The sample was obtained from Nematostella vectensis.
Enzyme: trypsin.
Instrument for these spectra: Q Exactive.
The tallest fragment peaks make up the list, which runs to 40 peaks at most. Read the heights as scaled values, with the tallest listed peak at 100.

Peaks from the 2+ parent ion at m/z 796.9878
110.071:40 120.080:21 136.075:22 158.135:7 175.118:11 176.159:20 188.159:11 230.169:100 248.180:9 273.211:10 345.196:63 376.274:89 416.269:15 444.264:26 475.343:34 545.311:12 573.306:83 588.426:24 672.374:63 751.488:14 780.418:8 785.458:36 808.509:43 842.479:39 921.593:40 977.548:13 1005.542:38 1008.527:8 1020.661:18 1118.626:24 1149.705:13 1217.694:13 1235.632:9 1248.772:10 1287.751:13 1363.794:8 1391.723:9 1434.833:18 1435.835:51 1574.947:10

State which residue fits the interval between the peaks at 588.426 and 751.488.
With a residue mass of 163.063, tyrosine (Y) matches the gap of 163.062.

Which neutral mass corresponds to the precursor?
Subtract 1.00728 from the m/z and multiply the result by 2: 1591.961 Da.

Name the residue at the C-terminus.
Lysine, symbol K.

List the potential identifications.
(tmt)-DVEVLGYLVK(tmt)
ID confidence: confident, 99%

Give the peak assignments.
136.075 Imm-Y, 230.169 whole tag, 345.196 b1, 376.274 y1, 416.269 a2, 444.264 b2, 475.343 y2, 545.311 a3, 573.306 b3, 588.426 y3, 672.374 b4, 751.488 y4, 785.458 b5, 808.509 y5, 842.479 b6, 921.593 y6, 977.548 a7, 1005.542 b7, 1020.661 y7, 1118.626 b8, 1149.705 y8, 1217.694 b9, 1248.772 y9

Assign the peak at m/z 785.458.
Ion: b5. m/z: 785.458. Corresponds to the first 5 residues (DVEVL), charge 1+.

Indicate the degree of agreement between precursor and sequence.
Compared with the calculated m/z (796.9868), the error amounts to +1.2 ppm.